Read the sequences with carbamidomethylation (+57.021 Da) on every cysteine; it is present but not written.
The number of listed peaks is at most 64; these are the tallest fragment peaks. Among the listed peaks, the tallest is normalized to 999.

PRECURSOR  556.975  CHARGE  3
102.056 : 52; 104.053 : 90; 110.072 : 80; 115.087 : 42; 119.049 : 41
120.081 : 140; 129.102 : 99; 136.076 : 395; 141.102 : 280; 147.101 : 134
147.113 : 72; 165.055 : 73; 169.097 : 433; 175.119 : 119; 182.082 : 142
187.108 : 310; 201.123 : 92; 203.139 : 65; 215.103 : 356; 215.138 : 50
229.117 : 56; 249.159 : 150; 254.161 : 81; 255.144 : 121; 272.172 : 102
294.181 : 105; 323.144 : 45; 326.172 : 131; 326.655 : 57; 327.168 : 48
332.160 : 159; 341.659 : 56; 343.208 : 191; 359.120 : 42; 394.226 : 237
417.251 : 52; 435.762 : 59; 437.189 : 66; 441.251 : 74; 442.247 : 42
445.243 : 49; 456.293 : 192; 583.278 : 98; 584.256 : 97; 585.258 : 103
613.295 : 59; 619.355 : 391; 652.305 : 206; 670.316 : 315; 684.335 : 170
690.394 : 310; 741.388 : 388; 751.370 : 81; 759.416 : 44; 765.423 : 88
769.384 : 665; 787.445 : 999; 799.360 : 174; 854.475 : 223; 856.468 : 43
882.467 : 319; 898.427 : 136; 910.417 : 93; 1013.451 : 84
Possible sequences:
#1 RPEAESVLPAYLAPR [almost certain, 99%]
Calculated mass: 1667.8995 Da
Matched intensity: 66%
Taxon: Chlamydomonas reinhardtii
Fragment ions: Imm-E (102.06), Imm-Y (136.08), internal-PA-CO (141.10), internal-PA (169.10), y1 (175.12), internal-SV (187.11), b2 (254.16), y2-NH3 (255.14), y2 (272.17), b6-H2O++ (326.66), internal-PAY (332.16), y3 (343.21), y7++ (394.23), internal-LPAY (445.24), y4 (456.29), b5 (583.28), y5 (619.36), b6-H2O (652.31), b6 (670.32), y6 (690.39), a7 (741.39), b7-H2O (751.37), b7 (769.38), y7 (787.45), a8 (854.48), b8 (882.47)

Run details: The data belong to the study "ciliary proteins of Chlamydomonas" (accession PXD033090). The sample material stems from Chlamydomonas reinhardtii. Sample conditions: strain: 21gr (CC-1690, mt+); genotype: wild type; material: cilia. Digestion: trypsin. MS2 spectra: HCD, acquired on Q Exactive HF.